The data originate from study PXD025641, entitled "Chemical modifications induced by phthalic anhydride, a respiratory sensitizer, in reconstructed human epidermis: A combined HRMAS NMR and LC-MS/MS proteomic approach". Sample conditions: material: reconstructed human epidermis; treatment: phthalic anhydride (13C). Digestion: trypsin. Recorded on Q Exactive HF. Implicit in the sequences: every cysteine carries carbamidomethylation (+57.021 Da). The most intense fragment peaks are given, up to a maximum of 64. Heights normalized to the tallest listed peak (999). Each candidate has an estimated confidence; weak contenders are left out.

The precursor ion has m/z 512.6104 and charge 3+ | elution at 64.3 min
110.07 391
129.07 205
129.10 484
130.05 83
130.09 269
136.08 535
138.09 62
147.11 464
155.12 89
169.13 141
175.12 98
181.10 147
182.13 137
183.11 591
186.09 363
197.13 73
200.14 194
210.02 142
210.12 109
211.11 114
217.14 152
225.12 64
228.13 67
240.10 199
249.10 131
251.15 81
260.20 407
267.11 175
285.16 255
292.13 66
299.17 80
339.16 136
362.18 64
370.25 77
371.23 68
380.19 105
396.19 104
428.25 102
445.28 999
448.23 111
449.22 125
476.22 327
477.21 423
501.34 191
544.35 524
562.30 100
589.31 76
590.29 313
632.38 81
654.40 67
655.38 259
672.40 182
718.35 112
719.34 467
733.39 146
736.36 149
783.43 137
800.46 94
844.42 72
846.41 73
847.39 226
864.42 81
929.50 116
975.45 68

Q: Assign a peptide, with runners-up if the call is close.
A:
1. QVEHLEQQVGQLK | 0.99

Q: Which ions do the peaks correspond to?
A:
110.07: imm(H)
129.10: y1-H2O
130.09: y1-NH3
147.11: y1
186.09: internal GQ
200.14: a2
210.12: b2-H2O
211.11: b2-NH3
228.13: b2
249.10: internal EH-H2O
251.15: internal HL
260.20: y2
267.11: internal EH
285.16: internal QVG
299.17: internal GQL
339.16: b3-H2O
362.18: internal EHL-H2O
370.25: y3-H2O
371.23: y3-NH3
380.19: internal EHL
428.25: y4-NH3
445.28: y4
476.22: b4-H2O
477.21: b4-NH3
544.35: y5
589.31: b5-H2O
590.29: b5-NH3
655.38: y6-NH3
672.40: y6
718.35: b6-H2O
719.34: b6-NH3
736.36: b6
783.43: y7-NH3
800.46: y7
846.41: b7-H2O
847.39: b7-NH3
864.42: b7
929.50: y8
975.45: b8-NH3